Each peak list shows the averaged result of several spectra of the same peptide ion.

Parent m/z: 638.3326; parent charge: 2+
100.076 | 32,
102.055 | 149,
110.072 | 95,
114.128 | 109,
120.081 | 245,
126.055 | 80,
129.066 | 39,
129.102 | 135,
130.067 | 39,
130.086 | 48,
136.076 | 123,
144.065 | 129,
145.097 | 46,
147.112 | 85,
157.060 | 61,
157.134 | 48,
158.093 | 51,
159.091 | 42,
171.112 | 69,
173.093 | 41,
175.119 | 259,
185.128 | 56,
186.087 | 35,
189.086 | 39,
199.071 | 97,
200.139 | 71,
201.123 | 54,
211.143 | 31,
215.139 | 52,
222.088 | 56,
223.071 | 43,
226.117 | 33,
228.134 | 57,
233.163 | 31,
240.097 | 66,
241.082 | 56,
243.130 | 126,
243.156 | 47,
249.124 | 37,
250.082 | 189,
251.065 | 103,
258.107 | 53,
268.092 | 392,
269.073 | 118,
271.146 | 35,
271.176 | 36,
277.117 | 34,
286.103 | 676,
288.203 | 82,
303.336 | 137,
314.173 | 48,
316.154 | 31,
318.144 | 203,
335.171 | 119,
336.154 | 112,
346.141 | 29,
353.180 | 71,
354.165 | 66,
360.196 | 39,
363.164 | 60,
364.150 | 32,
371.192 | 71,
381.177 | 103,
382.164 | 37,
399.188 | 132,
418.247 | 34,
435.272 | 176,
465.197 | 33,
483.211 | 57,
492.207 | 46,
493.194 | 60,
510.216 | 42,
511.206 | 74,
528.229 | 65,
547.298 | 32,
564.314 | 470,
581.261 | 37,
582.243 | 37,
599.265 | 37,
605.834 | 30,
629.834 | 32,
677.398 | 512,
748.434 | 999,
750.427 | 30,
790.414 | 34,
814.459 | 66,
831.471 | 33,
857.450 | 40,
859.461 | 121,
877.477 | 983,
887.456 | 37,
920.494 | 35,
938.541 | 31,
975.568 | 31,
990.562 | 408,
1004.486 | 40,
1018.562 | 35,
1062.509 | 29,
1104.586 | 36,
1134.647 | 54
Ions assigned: 175.119 y1 | 288.203 y2 | 435.272 y3 | 564.314 y4 | 677.398 y5 | 748.434 y6 | 877.477 y7 | 990.562 y8 | 286.103 b2 | 399.188 b3 | 528.229 b4 | 599.265 b5 | 158.093 y1-NH3 | 271.176 y2-NH3 | 418.247 y3-NH3 | 859.461 y7-H2O | 268.092 b2-H2O | 269.073 b2-NH3 | 381.177 b3-H2O | 382.164 b3-NH3 | 510.216 b4-H2O | 511.206 b4-NH3 | 581.261 b5-H2O | 582.243 b5-NH3 | 144.065 a1 | 258.107 a2 | 371.192 a3 | 157.134 int(AI-CO) | 185.128 int(AI) | 200.139 int(NL-CO) | 215.139 int(LE-CO) | 228.134 int(NL) | 243.130 int(LE) | 249.124 int(EF-CO) | 277.117 int(EF) | 314.173 int(LEA) | 102.055 E immonium | 120.081 F immonium
Best hit: (ac)-ENLEAIEFLR (prob. 99%)
Modifications: acetylation on the N-terminus
Calculated monoisotopic mass: 1274.6507 Da
Bond coverage: 8 of 9
Source protein: 1,4-alpha-glucan branching enzyme GlgB (glgB, P07762)
Species: Escherichia coli
Order not fixed by the main ion series: E1-N2

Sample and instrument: Sample origin: Escherichia coli. Spectra were acquired by HCD fragmentation.